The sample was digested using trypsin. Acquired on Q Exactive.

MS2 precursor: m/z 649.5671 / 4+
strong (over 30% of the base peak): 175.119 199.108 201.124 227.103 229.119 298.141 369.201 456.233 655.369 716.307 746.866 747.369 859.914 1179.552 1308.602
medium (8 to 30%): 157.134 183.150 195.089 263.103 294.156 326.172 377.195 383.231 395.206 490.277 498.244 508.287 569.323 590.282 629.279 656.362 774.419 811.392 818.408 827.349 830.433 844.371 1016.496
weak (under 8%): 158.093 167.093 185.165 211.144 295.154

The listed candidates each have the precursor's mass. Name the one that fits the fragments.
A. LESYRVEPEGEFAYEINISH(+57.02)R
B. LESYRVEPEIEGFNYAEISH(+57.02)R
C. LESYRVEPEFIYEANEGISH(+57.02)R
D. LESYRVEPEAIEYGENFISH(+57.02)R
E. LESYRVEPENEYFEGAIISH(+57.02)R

Option D: LESYRVEPEAIEYGENFISH(+57.02)R.

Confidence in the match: 90%
Fragment annotation: 158.093 is y1-NH3 | 175.119 is y1 | 298.141 is int. PEA | 326.172 is int. VEP | 369.201 is y2 | 377.195 is int. ISH(+57.02)-H2O | 395.206 is int. ISH(+57.02) | 456.233 is y3 | 498.244 is y12+++ | 569.323 is y4 | 590.282 is y9++ | 746.866 is y12++ | 747.369 is y12++ iso1 | 811.392 is y13++ | 830.433 is y6 | 859.914 is y14++ | 1016.496 is y8 | 1179.552 is y9 | 1308.602 is y10